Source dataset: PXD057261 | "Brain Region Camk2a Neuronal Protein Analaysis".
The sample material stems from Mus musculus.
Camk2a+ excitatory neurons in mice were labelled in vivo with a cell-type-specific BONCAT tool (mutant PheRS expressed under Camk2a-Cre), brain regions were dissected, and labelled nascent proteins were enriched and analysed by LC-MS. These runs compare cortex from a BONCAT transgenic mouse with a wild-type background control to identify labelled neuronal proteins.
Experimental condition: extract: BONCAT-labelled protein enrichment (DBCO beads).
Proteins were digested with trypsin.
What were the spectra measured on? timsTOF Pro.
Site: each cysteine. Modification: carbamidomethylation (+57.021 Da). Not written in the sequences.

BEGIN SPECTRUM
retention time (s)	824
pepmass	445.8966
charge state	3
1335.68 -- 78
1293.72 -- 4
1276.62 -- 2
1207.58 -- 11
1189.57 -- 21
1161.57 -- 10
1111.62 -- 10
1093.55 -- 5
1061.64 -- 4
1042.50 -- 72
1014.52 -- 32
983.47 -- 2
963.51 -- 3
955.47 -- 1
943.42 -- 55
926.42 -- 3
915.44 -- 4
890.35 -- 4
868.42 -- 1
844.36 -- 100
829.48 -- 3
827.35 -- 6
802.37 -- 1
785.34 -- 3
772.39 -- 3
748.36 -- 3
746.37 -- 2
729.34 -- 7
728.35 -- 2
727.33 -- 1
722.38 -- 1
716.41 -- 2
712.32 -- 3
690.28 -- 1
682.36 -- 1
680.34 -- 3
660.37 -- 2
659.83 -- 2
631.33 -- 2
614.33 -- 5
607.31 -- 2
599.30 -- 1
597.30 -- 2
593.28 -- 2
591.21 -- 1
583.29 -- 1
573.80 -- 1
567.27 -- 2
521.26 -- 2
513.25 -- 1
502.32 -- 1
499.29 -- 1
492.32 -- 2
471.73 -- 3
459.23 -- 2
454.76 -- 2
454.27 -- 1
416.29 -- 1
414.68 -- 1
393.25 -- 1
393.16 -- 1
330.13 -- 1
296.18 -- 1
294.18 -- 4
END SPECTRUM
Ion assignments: 294.18 y2 +FK | 393.25 y3 +V | 492.32 y4 +V | 722.38 y6 +DD | 499.29 b3 +RRW | 614.33 b4 +D | 729.34 b5 +D | 844.36 b6 +D | 943.42 b7 +V | 1042.50 b8 +V | 1189.57 b9 +F | 1161.57 y9-H2O | 296.18 b2-NH3 | 597.30 b4-NH3 | 712.32 b5-NH3 | 827.35 b6-NH3 | 926.42 b7-NH3 | 513.25 b8-NH3^2 | 915.44 a7 | 1014.52 a8 | 1335.68 precursor | 330.13 DDV internal
Shortlist:
  RRWDDDVVFK	high, 99%
Modifications: none | Elemental formula: C60H90N18O17 | Intensity explained: 80% | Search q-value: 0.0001 | Taxon: Mus musculus | Neutral mass: 1334.668 Da | Residues the ladder does not order: R1-W3